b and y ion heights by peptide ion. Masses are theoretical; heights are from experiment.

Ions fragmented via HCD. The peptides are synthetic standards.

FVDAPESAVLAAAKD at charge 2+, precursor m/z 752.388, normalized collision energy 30
(247.144 424) [b2]
(262.140 107) [y2]
(333.177 94) [y3]
(362.171 999) [b3]
(404.214 115) [y4]
(433.208 150) [b4]
(475.251 151) [y5]
(530.261 5) [b5]
(536.288 304) [y11(2+)]
(571.806 40) [y12(2+)]
(588.335 139) [y6]
(659.304 6) [b6]
(687.404 69) [y7]
(746.336 6) [b7]
(758.441 49) [y8]
(817.373 9) [b8]
(845.473 113) [y9]
(916.441 15) [b9]
(974.515 71) [y10]
(1029.525 6) [b10]
(1071.568 822) [y11]
(1100.562 8) [b11]
(1142.605 113) [y12]
(1171.599 5) [b12]
(1257.632 373) [y13]
(1356.701 15) [y14]

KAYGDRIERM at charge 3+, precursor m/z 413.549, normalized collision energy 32
(150.058 32) [y1]
(200.139 7) [b2]
(306.159 62) [y2]
(352.697 130) [y5(2+)]
(410.211 19) [y6(2+)]
(435.202 43) [y3]
(438.721 80) [y7(2+)]
(467.243 16) [b8(2+)]
(520.253 407) [y8(2+)]
(535.251 13) [b5]
(548.286 65) [y4]
(555.772 999) [y9(2+)]

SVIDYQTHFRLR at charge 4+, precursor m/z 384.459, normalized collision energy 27
(175.119 51) [y1]
(187.108 107) [b2]
(288.203 14) [y2]
(296.190 11) [y4(2+)]
(364.719 28) [y5(2+)]
(374.205 27) [y8(3+)]
(412.548 18) [y9(3+)]
(415.243 175) [y6(2+)]
(450.242 26) [y10(3+)]
(479.272 163) [y7(2+)]
(560.804 651) [y8(2+)]
(618.318 999) [y9(2+)]
(674.860 15) [y10(2+)]
(728.431 11) [y5]

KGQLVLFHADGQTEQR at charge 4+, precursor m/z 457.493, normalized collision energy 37
(175.119 364) [y1]
(186.124 95) [b2]
(303.178 999) [y2]
(314.182 189) [b3]
(427.266 465) [b4]
(432.220 467) [y3]
(462.277 170) [b8(2+)]
(497.795 59) [b9(2+)]
(521.239 52) [y9(2+)]
(526.335 188) [b5]
(533.268 420) [y4]
(555.309 171) [b10(2+)]
(583.819 118) [b11(2+)]
(594.773 11) [y10(2+)]
(639.419 117) [b6]
(647.849 19) [b12(2+)]
(651.315 30) [y11(2+)]
(718.348 45) [y6]
(757.392 30) [y13(2+)]
(786.487 259) [b7]
(833.375 42) [y7]
(904.412 57) [y8]
(923.546 33) [b8]
(1166.632 13) [b11]

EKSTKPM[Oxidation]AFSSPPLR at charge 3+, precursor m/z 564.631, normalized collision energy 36
(175.119 207) [y1]
(241.658 208) [y4(2+)]
(258.145 39) [b2]
(285.174 19) [y5(2+)]
(288.203 15) [y2]
(345.177 39) [b3]
(385.256 268) [y3]
(445.226 11) [b8(2+)]
(446.225 9) [b4]
(482.309 751) [y4]
(511.260 26) [y9(2+)]
(559.787 384) [y10(2+)]
(569.341 442) [y5]
(574.320 12) [b5]
(623.834 143) [y11(2+)]
(656.373 999) [y6]
(674.358 42) [y12(2+)]
(717.874 220) [y13(2+)]
(781.922 14) [y14(2+)]
(803.441 356) [y7]
(874.478 340) [y8]
(889.445 15) [b8]
(1021.514 53) [y9]
(1118.566 275) [y10]

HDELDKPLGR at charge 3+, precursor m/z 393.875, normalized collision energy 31
(175.119 120) [y1]
(221.642 393) [y4(2+)]
(232.140 138) [y2]
(253.093 240) [b2]
(285.690 45) [y5(2+)]
(343.203 17) [y6(2+)]
(345.224 282) [y3]
(382.136 217) [b3]
(442.277 999) [y4]
(495.220 137) [b4]
(521.780 55) [y9(2+)]
(570.372 46) [y5]
(610.247 308) [b5]
(685.399 30) [y6]
(738.342 32) [b6]